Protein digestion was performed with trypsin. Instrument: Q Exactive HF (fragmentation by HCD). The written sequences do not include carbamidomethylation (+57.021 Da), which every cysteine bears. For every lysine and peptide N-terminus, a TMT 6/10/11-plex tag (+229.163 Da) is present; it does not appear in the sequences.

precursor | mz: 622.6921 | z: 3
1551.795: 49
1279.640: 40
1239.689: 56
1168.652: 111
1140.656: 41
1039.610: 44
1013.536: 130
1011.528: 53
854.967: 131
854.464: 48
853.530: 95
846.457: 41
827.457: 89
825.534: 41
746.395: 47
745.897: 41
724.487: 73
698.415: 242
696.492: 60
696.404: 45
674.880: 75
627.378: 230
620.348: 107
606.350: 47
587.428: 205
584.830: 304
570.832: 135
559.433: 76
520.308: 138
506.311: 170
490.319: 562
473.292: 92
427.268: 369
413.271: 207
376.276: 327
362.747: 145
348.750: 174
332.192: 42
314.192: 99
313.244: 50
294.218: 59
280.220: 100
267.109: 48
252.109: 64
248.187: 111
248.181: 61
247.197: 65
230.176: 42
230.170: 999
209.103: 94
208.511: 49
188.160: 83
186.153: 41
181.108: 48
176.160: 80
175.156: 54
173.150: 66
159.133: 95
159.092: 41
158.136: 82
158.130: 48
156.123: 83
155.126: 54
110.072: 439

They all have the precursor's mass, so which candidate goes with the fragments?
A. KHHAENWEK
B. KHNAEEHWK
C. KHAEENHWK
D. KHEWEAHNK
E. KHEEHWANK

D fits best. Ion matches (b and y): 7 for A, 7 for B, 7 for C, 21 for D and 11 for E.

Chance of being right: 99%
Assigned peaks:
immonium H 110.072
immonium W 159.092
int AH-CO 181.108
int AH 209.103
whole tag 230.170
int HN 252.109
int HE 267.109
b_1++ 294.218
y_3++ 314.192
b_2++ 362.747
y_1+ 376.276
b_3++ 427.268
y_2-NH3+ 473.292
y_2+ 490.319
b_4++ 520.308
a_1+ 559.433
b_5++ 584.830
b_1+ 587.428
b_6++ 620.348
y_3+ 627.378
a_2+ 696.492
y_4+ 698.415
b_2+ 724.487
b_8++ 745.897
b_8++ iso1 746.395
a_3+ 825.534
y_5+ 827.457
b_3+ 853.530
y_6+ 1013.536
b_4+ 1039.610
a_5+ 1140.656
b_5+ 1168.652
b_6+ 1239.689
y_8+ 1279.640